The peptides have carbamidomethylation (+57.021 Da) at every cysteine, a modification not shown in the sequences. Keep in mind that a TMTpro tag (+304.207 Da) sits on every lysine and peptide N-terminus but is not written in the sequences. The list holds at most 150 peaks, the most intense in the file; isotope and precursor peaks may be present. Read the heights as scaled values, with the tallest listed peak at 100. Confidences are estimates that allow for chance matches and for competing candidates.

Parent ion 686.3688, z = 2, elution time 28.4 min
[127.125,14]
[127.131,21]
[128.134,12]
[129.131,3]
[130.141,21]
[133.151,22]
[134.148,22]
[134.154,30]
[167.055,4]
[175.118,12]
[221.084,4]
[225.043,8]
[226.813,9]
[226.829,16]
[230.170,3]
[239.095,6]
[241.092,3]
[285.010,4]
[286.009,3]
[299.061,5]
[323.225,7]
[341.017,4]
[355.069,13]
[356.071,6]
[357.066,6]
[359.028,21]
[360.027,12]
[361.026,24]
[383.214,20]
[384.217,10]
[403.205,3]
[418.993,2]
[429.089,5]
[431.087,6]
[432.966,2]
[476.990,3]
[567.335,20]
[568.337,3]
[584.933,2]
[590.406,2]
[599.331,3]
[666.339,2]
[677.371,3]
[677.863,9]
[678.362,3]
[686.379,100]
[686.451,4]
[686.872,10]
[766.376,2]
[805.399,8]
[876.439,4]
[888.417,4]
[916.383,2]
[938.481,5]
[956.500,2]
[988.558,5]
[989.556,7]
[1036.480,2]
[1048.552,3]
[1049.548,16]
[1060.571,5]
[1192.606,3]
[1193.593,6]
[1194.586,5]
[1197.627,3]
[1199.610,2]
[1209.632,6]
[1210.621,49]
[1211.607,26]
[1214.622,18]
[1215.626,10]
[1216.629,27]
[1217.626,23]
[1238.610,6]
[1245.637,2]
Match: EQQDALAHR, high, 98%
Modifications: only the fixed ones; Theoretical neutral mass: 1370.7227 Da; Bond coverage: 5 of 8; Residues whose order the peaks leave open: Q2-D4, A7-H8
Peaks accounted for:
175.118 y1
383.214 y3
567.335 y5
938.481 y8
805.399 b4
876.439 b5
1197.627 b8
127.125 tag reporter
127.131 tag reporter
128.134 tag reporter
129.131 tag reporter
130.141 tag reporter
133.151 tag reporter
134.148 tag reporter
134.154 tag reporter
384.217 y3 isotope
568.337 y5 isotope

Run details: Digestion: trypsin. The instrument used was Orbitrap Fusion Lumos.